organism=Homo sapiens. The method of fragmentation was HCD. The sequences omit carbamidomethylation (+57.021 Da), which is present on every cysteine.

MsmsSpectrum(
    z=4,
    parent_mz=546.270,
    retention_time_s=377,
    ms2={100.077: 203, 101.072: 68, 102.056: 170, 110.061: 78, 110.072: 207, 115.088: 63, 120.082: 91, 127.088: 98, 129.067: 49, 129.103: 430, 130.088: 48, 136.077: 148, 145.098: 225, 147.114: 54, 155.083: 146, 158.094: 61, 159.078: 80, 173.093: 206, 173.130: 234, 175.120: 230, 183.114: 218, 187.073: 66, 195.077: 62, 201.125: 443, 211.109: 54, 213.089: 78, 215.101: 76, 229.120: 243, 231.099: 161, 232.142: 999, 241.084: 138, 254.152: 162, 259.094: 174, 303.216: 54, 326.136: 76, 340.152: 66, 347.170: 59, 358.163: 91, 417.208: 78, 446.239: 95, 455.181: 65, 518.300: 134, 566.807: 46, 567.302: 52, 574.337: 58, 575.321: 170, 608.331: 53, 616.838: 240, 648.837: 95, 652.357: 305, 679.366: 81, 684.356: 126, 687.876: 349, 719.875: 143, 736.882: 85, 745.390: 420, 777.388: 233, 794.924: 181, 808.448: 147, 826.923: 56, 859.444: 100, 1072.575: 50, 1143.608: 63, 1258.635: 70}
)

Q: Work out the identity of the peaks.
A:
y_1 +R: 175.120
y_2 +G: 232.142
y_3 +D: 347.170
y_4 +V: 446.239
y_5 +K: 574.337
y_7 +PH: 808.448
y_9(2+) +AR: 518.300
y_10(2+) +N: 575.321
y_11(2+) +M[+15.9949]: 648.837
y_12(2+) +A: 684.356
y_13(2+) +A: 719.875
y_14(2+) +D: 777.388
y_15(2+) +V: 826.923
b_2 +AT: 173.093
y_1-NH3: 158.094
y_10-NH3(2+): 566.807
y_11-CH4SO(2+): 616.838
y_12-CH4SO(2+): 652.357
y_13-CH4SO(2+): 687.876
y_14-CH4SO(2+): 745.390
y_15-CH4SO(2+): 794.924
b_2-H2O: 155.083
b_3-H2O: 254.152
a_2: 145.098
int. VEE-H2O: 340.152
int. VEE: 358.163
immonium E: 102.056
immonium H: 110.072

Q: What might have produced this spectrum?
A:
- ATVEEVDAAM[+15.9949]NARPHKVDGR - 99%

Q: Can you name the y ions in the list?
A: y1, y2, y3, y4, y5, y7, y9, y10, y11, y12, y13, y14 and y15.